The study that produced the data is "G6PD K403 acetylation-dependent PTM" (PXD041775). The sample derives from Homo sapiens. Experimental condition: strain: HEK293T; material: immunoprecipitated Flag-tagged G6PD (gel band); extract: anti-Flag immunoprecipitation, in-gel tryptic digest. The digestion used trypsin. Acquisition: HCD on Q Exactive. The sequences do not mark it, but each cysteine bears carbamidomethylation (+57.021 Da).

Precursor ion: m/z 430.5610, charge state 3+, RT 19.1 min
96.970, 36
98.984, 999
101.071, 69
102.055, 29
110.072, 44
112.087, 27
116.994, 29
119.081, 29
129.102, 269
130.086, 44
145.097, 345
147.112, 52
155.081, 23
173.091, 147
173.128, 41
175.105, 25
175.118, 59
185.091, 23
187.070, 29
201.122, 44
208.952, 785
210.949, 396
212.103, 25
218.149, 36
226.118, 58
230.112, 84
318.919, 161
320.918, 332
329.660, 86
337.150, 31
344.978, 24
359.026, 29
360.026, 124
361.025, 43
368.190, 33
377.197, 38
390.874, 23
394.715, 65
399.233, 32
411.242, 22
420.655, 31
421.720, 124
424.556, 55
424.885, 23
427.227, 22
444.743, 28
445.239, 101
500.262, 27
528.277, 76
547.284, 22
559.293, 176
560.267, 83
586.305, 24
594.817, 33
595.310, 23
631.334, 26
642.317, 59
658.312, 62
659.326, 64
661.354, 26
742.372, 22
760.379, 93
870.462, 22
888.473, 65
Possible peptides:
#1 TATQKTVDGPSGK, firm
Elemental formula: C53H92N16O21
Calculated monoisotopic mass: 1288.6623 Da
Bonds covered: 9 of 12
Protein: Glyceraldehyde-3-phosphate dehydrogenase (GAPDH, P04406)
Taxon: Homo sapiens
Specificity: one end was not made by the enzyme
Stretches of unproven order: T3-Q4, G9-P10, S11-G12
Peak assignments:
mz,ion
101.071,imm. Q
129.102,y(1)-H2O
130.086,y(1)-NH3
145.097,a(2)
147.112,y(1)
155.081,b(2)-H2O
173.091,b(2)
424.556,parent-H2O+++
424.885,parent-NH3+++
427.227,y(5)-H2O
444.743,y(9)++
445.239,y(5)
500.262,b(10)++
559.293,y(11)++
560.267,y(6)
586.305,y(12)-NH3++
594.817,y(12)++
631.334,b(6)
659.326,y(7)
742.372,y(8)-H2O
760.379,y(8)
870.462,y(9)-H2O
888.473,y(9)